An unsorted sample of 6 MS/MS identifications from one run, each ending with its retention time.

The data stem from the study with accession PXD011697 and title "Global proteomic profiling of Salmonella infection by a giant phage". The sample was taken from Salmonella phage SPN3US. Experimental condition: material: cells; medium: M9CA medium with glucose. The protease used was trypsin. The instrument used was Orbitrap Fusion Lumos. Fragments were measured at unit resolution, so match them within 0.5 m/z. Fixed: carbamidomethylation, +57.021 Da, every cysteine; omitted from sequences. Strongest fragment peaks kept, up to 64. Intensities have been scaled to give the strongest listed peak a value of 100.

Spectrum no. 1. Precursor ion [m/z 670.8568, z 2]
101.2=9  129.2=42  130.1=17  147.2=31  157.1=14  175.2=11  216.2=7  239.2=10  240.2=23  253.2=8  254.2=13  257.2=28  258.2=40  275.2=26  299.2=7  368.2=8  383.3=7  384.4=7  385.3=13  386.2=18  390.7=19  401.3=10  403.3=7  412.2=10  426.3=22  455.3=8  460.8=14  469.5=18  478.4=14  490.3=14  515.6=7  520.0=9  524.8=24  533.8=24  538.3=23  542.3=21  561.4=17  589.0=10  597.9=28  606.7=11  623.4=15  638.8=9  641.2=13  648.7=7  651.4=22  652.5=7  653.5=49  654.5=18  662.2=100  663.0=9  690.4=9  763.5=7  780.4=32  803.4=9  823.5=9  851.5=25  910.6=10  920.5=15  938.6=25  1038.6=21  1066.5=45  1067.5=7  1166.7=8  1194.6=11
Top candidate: RPFHIEASQQK
Estimated confidence: 99%
Labelled peaks: y1 (147.2); y2 (275.2); y3 (403.3); y4 (490.3); y5 (561.4); y6 (690.4); y7 (803.4); b2 (254.2); b3 (401.3); b4 (538.3); b5 (651.4); b6 (780.4); b7 (851.5); b7++ (426.3); b8 (938.6); b9 (1066.5); b10 (1194.6); b10++ (597.9); y2-H2O (257.2); y2-NH3 (258.2); y3-H2O (385.3); b3-H2O (383.3); b6-NH3 (763.5); b8-H2O (920.5); a1 (129.2); a7 (823.5); a8 (910.6); a9 (1038.6); precursor-H2O++ (662.2); b5 13C (652.5); b9 13C (1067.5)
Recorded at 36.3 min

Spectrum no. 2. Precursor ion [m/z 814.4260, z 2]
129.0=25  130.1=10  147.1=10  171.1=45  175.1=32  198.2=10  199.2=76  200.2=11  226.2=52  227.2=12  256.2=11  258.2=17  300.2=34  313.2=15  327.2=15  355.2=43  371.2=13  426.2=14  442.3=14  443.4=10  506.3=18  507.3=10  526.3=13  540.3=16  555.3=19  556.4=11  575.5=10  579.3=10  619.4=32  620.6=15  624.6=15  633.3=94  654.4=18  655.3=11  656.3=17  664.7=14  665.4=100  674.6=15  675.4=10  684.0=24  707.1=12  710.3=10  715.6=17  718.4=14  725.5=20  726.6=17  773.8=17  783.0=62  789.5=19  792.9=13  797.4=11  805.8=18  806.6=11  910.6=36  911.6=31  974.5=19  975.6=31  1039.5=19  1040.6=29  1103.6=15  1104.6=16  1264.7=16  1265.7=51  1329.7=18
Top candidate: TPTPQEGQAVLALM[Oxidation]R
Estimated confidence: 99%
Labelled peaks: y1 (175.1); y4 (506.3); y5 (619.4); y6 (718.4); y7 (789.5); y9 (974.5); y10 (1103.6); y13++ (715.6); b2 (199.2); b3 (300.2); b6 (654.4); b9 (910.6); b11-H2O (1104.6); a2 (171.1); y5 13C (620.6)
Recorded at 56.2 min

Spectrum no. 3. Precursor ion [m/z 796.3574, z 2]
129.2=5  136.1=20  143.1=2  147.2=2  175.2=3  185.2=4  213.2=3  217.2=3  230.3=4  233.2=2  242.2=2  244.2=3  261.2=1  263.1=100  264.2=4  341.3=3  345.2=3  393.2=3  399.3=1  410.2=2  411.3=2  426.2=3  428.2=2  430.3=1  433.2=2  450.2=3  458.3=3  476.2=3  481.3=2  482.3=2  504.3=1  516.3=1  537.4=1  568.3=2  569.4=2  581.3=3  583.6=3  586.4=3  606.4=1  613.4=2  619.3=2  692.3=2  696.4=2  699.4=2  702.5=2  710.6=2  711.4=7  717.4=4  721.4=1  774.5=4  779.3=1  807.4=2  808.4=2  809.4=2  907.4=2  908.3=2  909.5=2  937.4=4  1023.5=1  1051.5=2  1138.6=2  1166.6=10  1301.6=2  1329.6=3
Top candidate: KISEQMGYNDYPF
Estimated confidence: 99%
Labelled peaks: y2 (263.1); y3 (426.2); b4 (458.3); b5 (586.4); b6 (717.4); b7 (774.5); b8 (937.4); b9 (1051.5); b10 (1166.6); b11 (1329.6); b5-H2O (568.3); b6-H2O (699.4); Y immonium (136.1)
Recorded at 64.5 min

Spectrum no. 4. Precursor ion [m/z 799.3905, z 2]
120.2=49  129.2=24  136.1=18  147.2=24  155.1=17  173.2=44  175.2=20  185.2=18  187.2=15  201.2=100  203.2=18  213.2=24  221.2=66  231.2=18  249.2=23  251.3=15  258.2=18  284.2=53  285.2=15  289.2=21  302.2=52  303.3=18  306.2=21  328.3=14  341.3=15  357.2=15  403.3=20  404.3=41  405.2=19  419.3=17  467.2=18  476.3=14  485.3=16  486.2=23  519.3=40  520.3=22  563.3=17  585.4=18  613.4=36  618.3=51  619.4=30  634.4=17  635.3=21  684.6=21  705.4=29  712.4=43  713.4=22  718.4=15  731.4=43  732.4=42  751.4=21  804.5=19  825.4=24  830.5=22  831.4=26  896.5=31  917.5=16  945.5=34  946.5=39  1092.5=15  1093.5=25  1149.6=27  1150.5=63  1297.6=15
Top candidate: AETFGFDVIVDDAAK
Estimated confidence: 99%
Labelled peaks: y1 (147.2); y3 (289.2); y4 (404.3); y5 (519.3); y6 (618.3); y7 (731.4); y8 (830.5); y9 (945.5); y10 (1092.5); y11 (1149.6); b2 (201.2); b3 (302.2); y1-H2O (129.2); b3-H2O (284.2); b6-H2O (635.3); a2 (173.2); F immonium (120.2)
Recorded at 85.8 min

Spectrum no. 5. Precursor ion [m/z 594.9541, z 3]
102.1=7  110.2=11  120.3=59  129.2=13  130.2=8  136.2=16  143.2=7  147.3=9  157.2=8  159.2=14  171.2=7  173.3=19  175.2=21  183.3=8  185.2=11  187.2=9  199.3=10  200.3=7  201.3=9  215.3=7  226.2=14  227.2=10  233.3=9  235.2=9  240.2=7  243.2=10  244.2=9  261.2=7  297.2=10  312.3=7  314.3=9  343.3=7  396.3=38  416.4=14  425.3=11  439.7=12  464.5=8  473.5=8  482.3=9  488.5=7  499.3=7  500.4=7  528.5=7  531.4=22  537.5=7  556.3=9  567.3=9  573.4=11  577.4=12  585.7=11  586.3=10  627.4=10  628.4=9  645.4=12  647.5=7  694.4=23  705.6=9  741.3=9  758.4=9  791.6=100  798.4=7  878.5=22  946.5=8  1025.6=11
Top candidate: ENAQMALFSPYDIQR
Estimated confidence: 99%
Labelled peaks: y1 (175.2); y3 (416.4); y4 (531.4); y5 (694.4); y6 (791.6); y6++ (396.3); y7 (878.5); y7++ (439.7); y8 (1025.6); b6 (645.4); b7 (758.4); y1-H2O (157.2); b2-H2O (226.2); b3-H2O (297.2); b4-H2O (425.3); b5-H2O (556.3); a1 (102.1); F immonium (120.3); Y immonium (136.2)
Recorded at 74.2 min

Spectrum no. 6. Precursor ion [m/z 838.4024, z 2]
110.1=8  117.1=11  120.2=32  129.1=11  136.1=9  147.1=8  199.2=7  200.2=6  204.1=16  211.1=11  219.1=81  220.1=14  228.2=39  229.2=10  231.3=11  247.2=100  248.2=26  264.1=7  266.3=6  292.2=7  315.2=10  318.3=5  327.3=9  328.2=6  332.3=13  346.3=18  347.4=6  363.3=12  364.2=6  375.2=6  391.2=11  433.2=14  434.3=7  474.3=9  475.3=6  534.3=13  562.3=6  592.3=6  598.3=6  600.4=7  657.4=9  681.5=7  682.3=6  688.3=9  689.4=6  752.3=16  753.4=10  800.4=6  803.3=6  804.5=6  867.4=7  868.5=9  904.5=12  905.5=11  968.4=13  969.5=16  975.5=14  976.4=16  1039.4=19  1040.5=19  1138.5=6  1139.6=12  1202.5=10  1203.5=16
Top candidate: FVVQYATDAM[Oxidation]TTQGK
Estimated confidence: 99%
Labelled peaks: y1 (147.1); y2 (204.1); y3 (332.3); y4 (433.2); y5 (534.3); y6 (681.5); y7 (752.3); y8 (867.4); y9 (968.4); y10 (1039.4); y11 (1202.5); b2 (247.2); b3 (346.3); b4 (474.3); y1-H2O (129.1); y3-NH3 (315.2); a2 (219.1); a3 (318.3); Y immonium (136.1); y7 13C (753.4)
Recorded at 51.4 min